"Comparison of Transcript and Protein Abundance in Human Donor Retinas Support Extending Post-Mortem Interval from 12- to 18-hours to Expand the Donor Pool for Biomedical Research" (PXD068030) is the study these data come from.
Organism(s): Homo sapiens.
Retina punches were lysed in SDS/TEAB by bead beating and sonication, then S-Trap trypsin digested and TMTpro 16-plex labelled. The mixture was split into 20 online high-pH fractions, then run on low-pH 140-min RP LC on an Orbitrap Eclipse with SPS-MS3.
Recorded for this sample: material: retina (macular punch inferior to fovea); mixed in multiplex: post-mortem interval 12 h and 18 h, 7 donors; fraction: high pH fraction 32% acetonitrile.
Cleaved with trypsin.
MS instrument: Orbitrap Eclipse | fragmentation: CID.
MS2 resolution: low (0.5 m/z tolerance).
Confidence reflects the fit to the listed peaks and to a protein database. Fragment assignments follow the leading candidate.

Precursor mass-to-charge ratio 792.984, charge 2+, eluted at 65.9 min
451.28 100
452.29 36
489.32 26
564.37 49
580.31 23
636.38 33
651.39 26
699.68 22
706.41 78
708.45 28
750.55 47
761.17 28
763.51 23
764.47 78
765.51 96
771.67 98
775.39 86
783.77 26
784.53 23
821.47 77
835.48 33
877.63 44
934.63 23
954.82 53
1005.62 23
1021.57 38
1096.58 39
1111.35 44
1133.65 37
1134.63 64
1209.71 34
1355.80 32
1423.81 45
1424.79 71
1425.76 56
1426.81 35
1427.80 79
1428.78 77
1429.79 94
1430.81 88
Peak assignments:
- y1 +K(+304.21), 451.28
- y2 +E, 580.31
- y3 +Q, 708.45
- y4 +I, 821.47
- y5 +I, 934.63
- y7 +AQ, 1133.65
- b3 +(+304.21)-FAQ, 651.39
- b4 +I, 764.47
- b5 +I, 877.63
- b6 +Q, 1005.62
- b7 +E, 1134.63
- precursor-H2O 2+, 783.77
Ranked matches:
- (+304.21)-FAQIIQEK(+304.21) 99%
Molecular formula: C61[13C]14H123N13[15N]4O19
Monoisotopic mass: 1583.9532 Da
Share of listed intensity explained: 27%
Bond coverage: 6 of 7
Protein: A-kinase anchor protein 9 (AKAP9, Q99996)
Residues: 2283-2290
Order taken from the database: A2-Q3